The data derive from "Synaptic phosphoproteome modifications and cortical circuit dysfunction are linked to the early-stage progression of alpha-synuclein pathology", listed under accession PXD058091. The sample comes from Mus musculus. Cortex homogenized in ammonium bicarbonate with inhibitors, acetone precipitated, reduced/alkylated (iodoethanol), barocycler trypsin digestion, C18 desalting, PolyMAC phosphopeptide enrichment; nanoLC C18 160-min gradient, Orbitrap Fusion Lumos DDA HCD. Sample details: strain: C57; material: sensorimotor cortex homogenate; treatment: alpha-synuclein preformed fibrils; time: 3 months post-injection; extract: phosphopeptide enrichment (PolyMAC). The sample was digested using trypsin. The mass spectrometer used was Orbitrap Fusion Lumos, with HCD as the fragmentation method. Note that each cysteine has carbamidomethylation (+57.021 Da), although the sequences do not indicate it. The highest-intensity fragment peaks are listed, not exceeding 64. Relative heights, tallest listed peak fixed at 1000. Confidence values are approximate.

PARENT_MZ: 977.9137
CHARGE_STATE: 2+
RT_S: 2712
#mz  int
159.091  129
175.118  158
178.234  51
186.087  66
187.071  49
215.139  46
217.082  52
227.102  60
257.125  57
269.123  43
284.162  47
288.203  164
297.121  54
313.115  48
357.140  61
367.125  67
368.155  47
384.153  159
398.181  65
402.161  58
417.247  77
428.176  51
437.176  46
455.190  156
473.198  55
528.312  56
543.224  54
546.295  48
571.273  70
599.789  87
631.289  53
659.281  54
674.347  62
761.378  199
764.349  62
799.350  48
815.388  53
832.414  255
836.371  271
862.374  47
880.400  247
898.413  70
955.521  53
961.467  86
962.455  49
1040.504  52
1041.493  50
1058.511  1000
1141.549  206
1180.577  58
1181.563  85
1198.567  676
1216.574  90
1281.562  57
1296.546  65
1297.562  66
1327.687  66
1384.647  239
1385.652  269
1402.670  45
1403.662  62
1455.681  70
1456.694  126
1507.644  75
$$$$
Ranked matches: {"SEGGAAWGT[+79.9663]PEASQEELR": "very strong, 99%"}
Mods: phosphorylation on T9
Formula: C78H120N23O34P
Precursor mass error: +1.2 ppm
Bonds covered: 12 of 17
Source protein: Striated muscle-specific serine/threonine-protein kinase (Speg, Q62407)
Position in protein: 445-462
Species: Mus musculus
Measured neutral mass: 1953.813 Da
Residues the ladder does not order: S1-E2, G3-A5, G8-T9, Q14-E15
Fragment annotation:
mz,ion
159.09,immonium W
175.12,y_1
186.09,int. GGA
187.07,int. EG
217.08,b_2
227.10,int. PE
257.13,int. GGAA
288.20,y_2
313.12,b_4-H2O
384.15,b_5-H2O
402.16,b_5
417.25,y_3
455.19,b_6-H2O
473.20,b_6
571.27,y_10-H3PO4²⁺
599.79,y_11-H3PO4²⁺
659.28,b_7
674.35,y_5
761.38,y_6
815.39,y_7-NH3
832.41,y_7
961.47,y_8
1040.50,y_9-H2O
1041.49,y_9-NH3
1058.51,y_9
1141.55,y_10-H3PO4
1198.57,y_11-H3PO4
1296.55,y_11
1384.65,y_12-H3PO4
1385.65,y_12-H3PO4 M+1
1455.68,y_13-H3PO4